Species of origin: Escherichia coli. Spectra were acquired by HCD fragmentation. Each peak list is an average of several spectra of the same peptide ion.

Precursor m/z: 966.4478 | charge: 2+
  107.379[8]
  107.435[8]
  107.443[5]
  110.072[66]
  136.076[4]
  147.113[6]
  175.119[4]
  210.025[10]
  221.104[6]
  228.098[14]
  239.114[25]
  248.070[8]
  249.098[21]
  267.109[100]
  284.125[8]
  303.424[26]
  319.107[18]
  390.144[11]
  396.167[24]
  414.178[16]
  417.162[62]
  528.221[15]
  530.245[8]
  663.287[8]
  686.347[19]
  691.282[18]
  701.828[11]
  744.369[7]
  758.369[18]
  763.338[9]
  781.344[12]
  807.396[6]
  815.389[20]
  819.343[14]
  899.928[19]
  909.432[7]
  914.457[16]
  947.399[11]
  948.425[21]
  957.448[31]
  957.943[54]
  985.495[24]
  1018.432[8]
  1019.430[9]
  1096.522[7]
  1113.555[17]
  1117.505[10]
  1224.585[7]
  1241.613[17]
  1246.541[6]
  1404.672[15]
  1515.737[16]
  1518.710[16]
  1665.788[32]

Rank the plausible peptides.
{"HEFNYQQAVERLPGED": 0.99}

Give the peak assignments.
417.16 = y(4); 530.25 = y(5); 686.35 = y(6); 815.39 = y(7); 914.46 = y(8); 985.50 = y(9); 1113.56 = y(10); 1241.61 = y(11); 1404.67 = y(12); 1518.71 = y(13); 1665.79 = y(14); 267.11 = b(2); 414.18 = b(3); 528.22 = b(4); 691.28 = b(5); 819.34 = b(6); 947.40 = b(7); 1018.43 = b(8); 1117.51 = b(9); 1246.54 = b(10); 701.83 = b(11)^2+; 1515.74 = b(12); 758.37 = b(12)^2+; 899.93 = b(15)^2+; 1096.52 = y(10)-NH3; 1224.59 = y(11)-NH3; 249.10 = b(2)-H2O; 396.17 = b(3)-H2O; 239.11 = a(2); 663.29 = a(5); 957.45 = prec-H2O^2+; 957.94 = prec-NH3^2+; 284.13 = int. PGE; 110.07 = H immonium; 136.08 = Y immonium; 1019.43 = b(8) isotope

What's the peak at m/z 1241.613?
m/z 1241.613: y(11), the last 11 residues (QQAVERLPGED), charge 1+.

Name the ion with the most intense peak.
The annotation at m/z 267.109 is b(2), which stands for the first 2 residues (HE), charge 1+.

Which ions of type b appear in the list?
b2, b3, b4, b5, b6, b7, b8, b9, b10, b11, b12 and b15.